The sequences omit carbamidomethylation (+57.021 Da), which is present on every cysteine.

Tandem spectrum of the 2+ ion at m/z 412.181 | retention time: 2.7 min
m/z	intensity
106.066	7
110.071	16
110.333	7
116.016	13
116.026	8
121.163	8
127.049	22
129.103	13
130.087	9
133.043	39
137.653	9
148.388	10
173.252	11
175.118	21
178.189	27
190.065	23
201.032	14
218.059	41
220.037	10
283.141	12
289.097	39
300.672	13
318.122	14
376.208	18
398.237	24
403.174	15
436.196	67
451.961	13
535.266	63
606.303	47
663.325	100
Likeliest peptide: CGAVTCR (high, 99%)
Theoretical neutral mass: 822.3476 Da
Backbone bonds with an ion: 5 of 6
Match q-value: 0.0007
Observed mass: 822.347 Da
Stretches of unproven order: T5-C6
Explained peaks: 133.043 a(1), 175.118 y(1), 190.065 a(2), 218.059 b(2), 289.097 b(3), 318.122 y(2)-NH3, 403.174 precursor-H2O²⁺, 436.196 y(3), 535.266 y(4), 606.303 y(5), 663.325 y(6)

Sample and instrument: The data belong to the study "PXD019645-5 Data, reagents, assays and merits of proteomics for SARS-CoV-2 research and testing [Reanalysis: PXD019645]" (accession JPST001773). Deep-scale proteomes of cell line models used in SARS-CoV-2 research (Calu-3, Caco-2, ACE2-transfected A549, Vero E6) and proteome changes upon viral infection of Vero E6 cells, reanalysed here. Peptides were generated by digestion with trypsin. The spectra were recorded on Orbitrap Fusion Lumos.